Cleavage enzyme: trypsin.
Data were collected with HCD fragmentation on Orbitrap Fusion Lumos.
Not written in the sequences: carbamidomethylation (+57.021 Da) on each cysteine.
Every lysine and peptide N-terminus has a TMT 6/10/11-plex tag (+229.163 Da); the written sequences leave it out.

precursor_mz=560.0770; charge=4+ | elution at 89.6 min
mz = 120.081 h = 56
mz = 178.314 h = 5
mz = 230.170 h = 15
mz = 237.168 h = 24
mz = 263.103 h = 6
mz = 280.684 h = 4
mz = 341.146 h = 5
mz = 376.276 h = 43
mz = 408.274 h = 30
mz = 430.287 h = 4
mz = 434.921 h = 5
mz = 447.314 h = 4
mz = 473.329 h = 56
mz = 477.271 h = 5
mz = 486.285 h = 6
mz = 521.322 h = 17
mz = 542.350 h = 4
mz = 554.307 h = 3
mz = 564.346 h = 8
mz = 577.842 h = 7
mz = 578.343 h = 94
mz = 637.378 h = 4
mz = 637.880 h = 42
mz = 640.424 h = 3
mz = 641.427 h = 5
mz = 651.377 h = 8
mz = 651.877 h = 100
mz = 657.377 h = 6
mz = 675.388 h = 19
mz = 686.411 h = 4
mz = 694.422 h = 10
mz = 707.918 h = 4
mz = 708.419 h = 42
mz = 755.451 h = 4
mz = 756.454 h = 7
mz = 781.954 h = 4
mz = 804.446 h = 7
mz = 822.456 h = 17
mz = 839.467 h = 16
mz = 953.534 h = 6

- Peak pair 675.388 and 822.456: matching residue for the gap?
  The observed gap, 147.068, agrees with the residue mass of phenylalanine (F), 147.068.

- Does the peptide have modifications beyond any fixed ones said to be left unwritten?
  None to report.

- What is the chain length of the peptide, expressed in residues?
  Number of residues: 13.

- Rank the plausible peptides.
  DLKPENFLFDSPK (prob. 0.99)

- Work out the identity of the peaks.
  - 651.877: b7(2+)
- 578.343: b6(2+)
- 473.329: y2
- 120.081: Imm-F
- 376.276: y1
- 708.419: b8(2+)
- 408.274: b3(2+)
- 237.168: y2(2+)
- 675.388: y4
- 521.322: b5(2+)
- 822.456: y5
- 839.467: b10(2+)
- 230.170: tag ion
- 804.446: y5-H2O
- 263.103: int(FD)
- 657.377: y4-H2O
- 341.146: int(PEN)
- 280.684: y3(2+)
- 542.350: y3-H2O
- 781.954: b9(2+)
- 430.287: a2

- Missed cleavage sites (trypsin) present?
  There are none.

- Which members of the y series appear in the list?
  y1, y2, y3, y4 and y5.